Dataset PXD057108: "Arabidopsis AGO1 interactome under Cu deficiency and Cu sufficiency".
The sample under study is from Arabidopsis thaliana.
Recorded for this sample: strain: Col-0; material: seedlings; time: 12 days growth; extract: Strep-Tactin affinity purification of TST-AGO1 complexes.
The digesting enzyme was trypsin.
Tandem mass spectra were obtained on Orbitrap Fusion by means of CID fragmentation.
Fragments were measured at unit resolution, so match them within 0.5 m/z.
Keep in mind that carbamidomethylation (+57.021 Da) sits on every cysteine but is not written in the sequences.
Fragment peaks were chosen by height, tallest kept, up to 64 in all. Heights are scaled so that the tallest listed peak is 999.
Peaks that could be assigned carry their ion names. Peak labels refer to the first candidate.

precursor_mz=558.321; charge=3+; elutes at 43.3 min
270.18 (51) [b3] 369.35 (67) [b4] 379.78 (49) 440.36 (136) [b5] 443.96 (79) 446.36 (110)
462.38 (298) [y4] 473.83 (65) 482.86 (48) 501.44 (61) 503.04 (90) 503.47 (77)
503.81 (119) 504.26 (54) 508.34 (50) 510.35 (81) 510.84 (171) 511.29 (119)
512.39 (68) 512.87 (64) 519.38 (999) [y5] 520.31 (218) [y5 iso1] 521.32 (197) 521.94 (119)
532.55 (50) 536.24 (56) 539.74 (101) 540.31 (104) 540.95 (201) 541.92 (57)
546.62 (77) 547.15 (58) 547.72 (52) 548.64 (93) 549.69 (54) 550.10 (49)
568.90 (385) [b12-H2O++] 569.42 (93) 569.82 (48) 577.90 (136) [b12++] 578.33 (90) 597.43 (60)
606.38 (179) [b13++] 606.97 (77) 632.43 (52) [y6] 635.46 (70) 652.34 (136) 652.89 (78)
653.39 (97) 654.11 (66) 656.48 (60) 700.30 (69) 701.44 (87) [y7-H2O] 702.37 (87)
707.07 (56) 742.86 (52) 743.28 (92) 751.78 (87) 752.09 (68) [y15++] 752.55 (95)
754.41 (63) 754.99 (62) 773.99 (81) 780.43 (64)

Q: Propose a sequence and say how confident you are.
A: AVVVAKETVGSLGGMVR (99%)

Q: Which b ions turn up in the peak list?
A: b3, b4, b5, b12 and b13.

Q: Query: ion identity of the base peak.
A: m/z 519.38, ion y5, the last 5 residues (GGMVR), charge 1+.

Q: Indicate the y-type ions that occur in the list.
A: y4, y5, y6 and y15.